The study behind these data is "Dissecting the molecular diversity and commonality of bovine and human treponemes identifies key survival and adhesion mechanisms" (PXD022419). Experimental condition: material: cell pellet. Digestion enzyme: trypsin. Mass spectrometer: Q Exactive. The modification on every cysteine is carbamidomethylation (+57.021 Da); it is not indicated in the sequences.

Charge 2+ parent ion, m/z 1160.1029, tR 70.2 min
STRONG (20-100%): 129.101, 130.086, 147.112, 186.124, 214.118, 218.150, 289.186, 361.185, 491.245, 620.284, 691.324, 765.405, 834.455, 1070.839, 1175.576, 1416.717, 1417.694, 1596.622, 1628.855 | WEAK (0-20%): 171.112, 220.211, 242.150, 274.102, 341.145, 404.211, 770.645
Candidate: NVFFGIRPEDLQLVAESDAAK (confidence 99%)
Modifications: none | Molecular formula: C104H163N27O33 | Calculated monoisotopic mass: 2318.1907 Da | Precursor mass error: +0.3 ppm | Backbone bonds with an ion: 13 of 20
Peak annotations: 147.112 -> y1, 218.150 -> y2, 289.186 -> y3, 404.211 -> y4, 491.245 -> y5, 620.284 -> y6, 691.324 -> y7, 214.118 -> b2, 361.185 -> b3, 834.455 -> b7, 1175.576 -> b10, 1416.717 -> b12, 765.405 -> b13^2+, 1628.855 -> b14, 129.101 -> y1-18, 130.086 -> y1-17, 186.124 -> a2, 171.112 -> int. GI, 242.150 -> int. LQ, 274.102 -> int. SDA